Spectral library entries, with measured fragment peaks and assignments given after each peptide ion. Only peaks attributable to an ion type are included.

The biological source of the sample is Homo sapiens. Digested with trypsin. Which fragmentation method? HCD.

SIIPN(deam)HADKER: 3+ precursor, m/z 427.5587
967.458 [5] "y8";
870.407 [8] "y7";
755.378 [12] "y6";
618.322 [20] "y5";
547.286 [8] "y4";
540.777 [50] "y9^2";
531.773 [5] "y9-H2O^2";
484.235 [100] "y8^2";
475.229 [19] "y8-H2O^2";
435.708 [11] "y7^2";
432.257 [9] "y3";
378.195 [40] "y6^2";
350.145 [1] "PN(deam)H internal";
304.162 [1] "y2";
253.095 [2] "N(deam)H internal";
213.087 [2] "PN(deam) internal";
201.124 [26] "b2";
185.093 [1] "PN(deam)-CO internal";
175.119 [5] "y1";
173.129 [77] "a2";
110.072 [5] "Imm-H"
Reliability: 0.99

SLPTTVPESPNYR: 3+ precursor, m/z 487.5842
862.404 [60] "y7";
765.354 [15] "y6";
636.310 [41] "y5";
549.278 [45] "y4";
452.226 [9] "y3";
431.706 [30] "y7^2";
422.701 [11] "y7-H2O^2";
399.224 [23] "b4";
381.216 [19] "b4-H2O";
371.230 [9] "a4";
300.155 [18] "PTT internal";
282.145 [36] "PTT-H2O internal";
275.143 [29] "y4^2";
201.123 [24] "b2";
175.119 [26] "y1";
173.128 [100] "a2";
102.055 [13] "Imm-E"
Reliability: 0.99